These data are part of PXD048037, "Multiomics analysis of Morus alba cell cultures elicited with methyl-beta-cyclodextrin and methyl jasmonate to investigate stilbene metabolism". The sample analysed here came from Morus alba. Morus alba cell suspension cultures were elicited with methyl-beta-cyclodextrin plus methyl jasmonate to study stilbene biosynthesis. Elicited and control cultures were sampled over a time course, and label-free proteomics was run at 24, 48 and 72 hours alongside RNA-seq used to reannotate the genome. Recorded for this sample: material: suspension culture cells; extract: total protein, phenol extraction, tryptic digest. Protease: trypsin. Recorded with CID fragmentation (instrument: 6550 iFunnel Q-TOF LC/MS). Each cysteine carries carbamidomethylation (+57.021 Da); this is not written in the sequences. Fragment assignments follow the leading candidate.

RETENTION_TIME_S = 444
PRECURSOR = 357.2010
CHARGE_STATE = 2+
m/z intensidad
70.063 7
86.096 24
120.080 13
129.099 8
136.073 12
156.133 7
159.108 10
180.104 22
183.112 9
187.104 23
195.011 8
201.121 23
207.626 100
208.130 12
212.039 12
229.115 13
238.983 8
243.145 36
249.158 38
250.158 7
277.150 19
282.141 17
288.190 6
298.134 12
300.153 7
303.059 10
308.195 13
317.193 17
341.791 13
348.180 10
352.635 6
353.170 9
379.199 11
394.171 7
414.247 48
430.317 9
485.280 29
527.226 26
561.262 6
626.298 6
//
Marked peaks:
317.193 y3 +AAR
414.247 y4 +P
207.626 y4 2+
485.280 y5 +A
243.145 y5 2+
229.115 b2 +EV
300.153 b3 +A
282.141 b3-H2O
379.199 b4-H2O
201.121 a2
70.063 Imm-P
Peptide candidates:
  EVAPAAR	55%
  other	45%